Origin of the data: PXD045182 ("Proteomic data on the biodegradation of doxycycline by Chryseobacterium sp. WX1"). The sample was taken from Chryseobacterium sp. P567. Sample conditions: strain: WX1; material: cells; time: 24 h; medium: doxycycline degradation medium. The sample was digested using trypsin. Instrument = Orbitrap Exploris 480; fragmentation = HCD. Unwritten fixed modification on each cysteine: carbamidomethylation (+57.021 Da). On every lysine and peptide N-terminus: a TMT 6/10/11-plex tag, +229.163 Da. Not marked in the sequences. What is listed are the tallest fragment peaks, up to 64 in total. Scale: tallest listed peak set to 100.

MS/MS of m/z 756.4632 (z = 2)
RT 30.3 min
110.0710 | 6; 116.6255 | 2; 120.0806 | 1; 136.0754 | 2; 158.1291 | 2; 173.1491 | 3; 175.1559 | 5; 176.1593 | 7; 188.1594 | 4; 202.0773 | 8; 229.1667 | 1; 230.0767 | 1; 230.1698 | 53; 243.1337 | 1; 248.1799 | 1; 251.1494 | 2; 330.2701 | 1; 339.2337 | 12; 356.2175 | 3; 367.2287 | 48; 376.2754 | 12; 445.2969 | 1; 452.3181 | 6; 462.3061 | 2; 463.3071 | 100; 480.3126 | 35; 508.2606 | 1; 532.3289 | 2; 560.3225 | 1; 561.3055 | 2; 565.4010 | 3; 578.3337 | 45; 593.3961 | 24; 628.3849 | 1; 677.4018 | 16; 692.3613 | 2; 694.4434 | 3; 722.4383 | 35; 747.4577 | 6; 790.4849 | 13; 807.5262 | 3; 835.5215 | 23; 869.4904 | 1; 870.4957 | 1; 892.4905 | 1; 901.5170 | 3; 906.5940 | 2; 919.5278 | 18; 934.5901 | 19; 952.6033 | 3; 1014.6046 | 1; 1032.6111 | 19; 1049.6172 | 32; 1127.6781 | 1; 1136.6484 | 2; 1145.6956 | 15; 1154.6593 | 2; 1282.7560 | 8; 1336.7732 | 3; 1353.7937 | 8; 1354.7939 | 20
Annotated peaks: {"463.31": "y2", "230.17": "cleaved tag", "367.23": "b1", "578.33": "y3", "480.31": "b2", "722.44": "b4", "1049.62": "b7", "593.40": "b3", "835.52": "b5", "1032.61": "y7", "934.59": "b6", "919.53": "y6", "677.40": "y4", "1145.70": "y8", "790.48": "y5", "376.28": "y1", "339.23": "a1", "747.46": "p-H2O(2+)", "452.32": "a2", "110.07": "H immonium", "807.53": "a5", "694.44": "a4", "565.40": "a3", "356.22": "LIE internal", "901.52": "y6-H2O", "906.59": "a6", "1136.65": "b8", "462.31": "b2-H2O", "561.31": "y3-NH3", "560.32": "y3-H2O", "243.13": "IE internal", "1014.60": "y7-H2O", "1127.68": "y8-H2O", "445.30": "y2-H2O"}
Sequence: HLIELVN[+0.9840]SK (confidence 0.99)
Modified residues: deamidation on N7
Calculated monoisotopic mass: 1510.9125 Da
Precursor error: -0.4 ppm
Share of listed intensity explained: 86%
Backbone bonds with an ion: 8 of 8
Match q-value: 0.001
Measured neutral mass: 1510.912 Da
Order not shown by the fragments: none